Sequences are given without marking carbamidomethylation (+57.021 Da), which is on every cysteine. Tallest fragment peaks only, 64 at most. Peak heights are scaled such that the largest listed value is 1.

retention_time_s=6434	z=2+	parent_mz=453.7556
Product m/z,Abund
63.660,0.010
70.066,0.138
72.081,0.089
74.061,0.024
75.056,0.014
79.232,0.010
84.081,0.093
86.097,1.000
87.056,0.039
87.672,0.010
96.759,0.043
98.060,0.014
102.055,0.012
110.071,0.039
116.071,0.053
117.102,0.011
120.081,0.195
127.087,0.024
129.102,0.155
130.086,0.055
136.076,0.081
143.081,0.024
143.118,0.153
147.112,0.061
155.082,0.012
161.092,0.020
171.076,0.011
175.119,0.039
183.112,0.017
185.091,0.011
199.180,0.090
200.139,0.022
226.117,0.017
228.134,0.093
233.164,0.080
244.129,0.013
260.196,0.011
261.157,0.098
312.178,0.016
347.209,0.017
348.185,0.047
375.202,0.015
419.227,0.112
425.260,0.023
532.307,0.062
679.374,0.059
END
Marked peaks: {"y1 +K": 147.112, "y2 +N": 261.157, "y3 +S": 348.185, "y4 +A": 419.227, "y5 +I": 532.307, "y6 +F": 679.374, "b3 +GGL": 228.134, "b4 +F": 375.202, "y1-H2O": 129.102, "y1-NH3": 130.086, "y2-NH3": 244.129, "a2": 87.056, "a3": 200.139, "a4": 347.209, "imm. K-NH3": 84.081, "imm. L/I": 86.097, "imm. F": 120.081}
Call: GGLFIASNK (0.99)
Modifications: none
Monoisotopic mass: 905.4971 Da
Error: -0.5 ppm
Matched intensity: 66%
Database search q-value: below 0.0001
Precursor neutral mass: 905.497 Da
Stretches of unproven order: G1-L3

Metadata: Sample species: Trichoplax sp. H2. Sample conditions: material: whole animals. For digestion, trypsin was used. Instrument: Q Exactive; fragmentation: HCD.